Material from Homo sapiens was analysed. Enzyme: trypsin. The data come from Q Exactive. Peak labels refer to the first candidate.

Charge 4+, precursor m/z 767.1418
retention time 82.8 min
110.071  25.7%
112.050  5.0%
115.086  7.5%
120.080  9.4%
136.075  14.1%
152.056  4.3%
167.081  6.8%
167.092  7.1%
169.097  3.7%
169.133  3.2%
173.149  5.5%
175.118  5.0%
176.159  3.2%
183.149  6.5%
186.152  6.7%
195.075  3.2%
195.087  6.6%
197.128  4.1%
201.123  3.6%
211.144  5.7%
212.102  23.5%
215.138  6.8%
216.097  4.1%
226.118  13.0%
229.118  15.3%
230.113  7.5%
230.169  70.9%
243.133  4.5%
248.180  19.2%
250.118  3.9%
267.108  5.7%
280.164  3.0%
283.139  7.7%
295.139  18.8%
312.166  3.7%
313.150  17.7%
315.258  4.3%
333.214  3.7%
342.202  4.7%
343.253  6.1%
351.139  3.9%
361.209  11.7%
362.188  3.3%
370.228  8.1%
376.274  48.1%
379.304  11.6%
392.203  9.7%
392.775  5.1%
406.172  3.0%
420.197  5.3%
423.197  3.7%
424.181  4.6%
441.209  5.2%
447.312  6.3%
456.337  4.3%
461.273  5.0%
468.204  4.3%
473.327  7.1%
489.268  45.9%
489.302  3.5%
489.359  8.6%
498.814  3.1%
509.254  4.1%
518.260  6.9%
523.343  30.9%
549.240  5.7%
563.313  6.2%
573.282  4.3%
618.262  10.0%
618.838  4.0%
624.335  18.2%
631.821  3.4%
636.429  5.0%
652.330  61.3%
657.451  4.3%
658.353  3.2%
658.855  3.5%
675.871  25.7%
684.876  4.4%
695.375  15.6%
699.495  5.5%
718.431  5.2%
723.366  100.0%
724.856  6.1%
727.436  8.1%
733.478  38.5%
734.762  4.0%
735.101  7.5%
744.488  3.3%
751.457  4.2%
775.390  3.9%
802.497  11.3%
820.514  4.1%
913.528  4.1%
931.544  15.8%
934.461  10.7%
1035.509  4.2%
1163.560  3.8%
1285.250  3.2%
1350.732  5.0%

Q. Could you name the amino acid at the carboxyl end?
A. Lysine [K].

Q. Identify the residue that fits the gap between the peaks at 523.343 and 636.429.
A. It works out to 113.086, which fits leucine or isoleucine (L/I) (residue mass 113.084).

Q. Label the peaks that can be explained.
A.
- immonium H, 110.071
- immonium F, 120.080
- immonium Y, 136.075
- internal GH-CO, 167.092
- internal AP, 169.097
- internal LP-CO, 183.149
- internal GH, 195.087
- internal VE-CO, 201.123
- internal LP, 211.144
- internal PN, 212.102
- internal EI-CO, 215.138
- internal NT, 216.097
- internal PQ, 226.118
- internal VE, 229.118
- internal TQ, 230.113
- tag ion, 230.169
- internal EI, 243.133
- internal HE, 267.108
- internal APN, 283.139
- internal PNT-H2O, 295.139
- internal PNT, 313.150
- a1, 333.214
- internal VEI, 342.202
- b1, 361.209
- y1, 376.274
- internal PQGH, 420.197
- internal PNTQ, 441.209
- a2, 461.273
- b2, 489.268
- y2, 523.343
- internal PQGHE, 549.240
- y8-H3PO4(2+), 563.313
- a3, 624.335
- y3, 636.429
- b3, 652.330
- y10-H3PO4(2+), 675.871
- a4, 695.375
- b4, 723.366
- y10(2+), 724.856
- y4, 733.478
- y5-H3PO4, 802.497
- y6-H3PO4, 931.544
- b6, 934.461
- b7, 1035.509
- b8, 1163.560
- y10-H3PO4, 1350.732

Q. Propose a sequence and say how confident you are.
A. [TMT6plex]-MQYAPNTQVEILPQGHES[Phospho]PIFK[TMT6plex]
Assignment confidence: high

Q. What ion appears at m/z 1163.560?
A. m/z 1163.560 represents b8, namely the first 8 residues (MQYAPNTQ), charge 1+.